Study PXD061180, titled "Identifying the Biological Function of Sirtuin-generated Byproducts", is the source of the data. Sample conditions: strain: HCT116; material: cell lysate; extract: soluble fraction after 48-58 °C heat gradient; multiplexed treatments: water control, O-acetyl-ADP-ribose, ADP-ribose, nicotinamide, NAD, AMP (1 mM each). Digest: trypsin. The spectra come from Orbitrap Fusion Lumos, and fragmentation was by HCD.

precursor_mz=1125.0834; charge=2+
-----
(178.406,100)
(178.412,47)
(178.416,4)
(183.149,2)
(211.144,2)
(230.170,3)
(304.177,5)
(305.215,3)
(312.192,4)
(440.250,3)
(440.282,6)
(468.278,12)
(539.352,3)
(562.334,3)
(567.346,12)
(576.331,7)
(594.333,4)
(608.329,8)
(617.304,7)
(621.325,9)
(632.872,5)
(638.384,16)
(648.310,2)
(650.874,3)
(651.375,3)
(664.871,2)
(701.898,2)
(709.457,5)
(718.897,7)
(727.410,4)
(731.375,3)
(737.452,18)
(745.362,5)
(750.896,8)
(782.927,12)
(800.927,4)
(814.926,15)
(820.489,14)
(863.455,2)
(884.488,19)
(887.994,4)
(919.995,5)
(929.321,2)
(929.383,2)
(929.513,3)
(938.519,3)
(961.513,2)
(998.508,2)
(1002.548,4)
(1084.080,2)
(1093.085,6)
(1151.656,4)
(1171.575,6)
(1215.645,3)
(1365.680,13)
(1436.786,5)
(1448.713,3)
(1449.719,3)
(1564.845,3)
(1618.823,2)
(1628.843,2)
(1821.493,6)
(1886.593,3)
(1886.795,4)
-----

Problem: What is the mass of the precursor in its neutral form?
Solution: 2248.152 Da, obtained as 2 × (m/z − 1.00728).

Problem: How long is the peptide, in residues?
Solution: The peptide is 18 residues long.

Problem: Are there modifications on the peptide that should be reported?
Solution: Yes. Modification entry: a TMTpro tag on the N-terminus and oxidation on M5.

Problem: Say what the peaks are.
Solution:
  884.488 b5
  737.452 b4
  638.384 b3
  814.926 b12^2
  820.489 b5-CH4SO
  1365.680 y13
  567.346 b2
  468.278 b1
  621.325 y6
  750.896 b11^2
  617.304 internal-PPHIGD
  1093.085 precursor-CH4SO^2
  1171.575 y11
  440.282 a1
  919.995 b14^2
  1436.786 b11-CH4SO
  709.457 a4
  1151.656 b8-CH4SO
  312.192 internal-PLT
  440.250 internal-QPLT
  1449.719 y14-CH4SO+i
  1448.713 y14-CH4SO
  539.352 a2
  305.215 whole tag
  731.375 y7-H2O
  1564.845 b12-CH4SO
  1215.645 b8
  1628.843 b12
  664.871 b9^2
  961.513 b15-H2O^2
  1618.823 y16-CH4SO
  863.455 b13^2
  648.310 internal-PHIGDQ

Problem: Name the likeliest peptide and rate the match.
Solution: [TMTpro]-YVAVM[Oxidation]PPHIGDQPLTGAY 99%

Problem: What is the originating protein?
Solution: Flavin reductase (NADPH) (BLVRB, P30043), residues 146 to 163.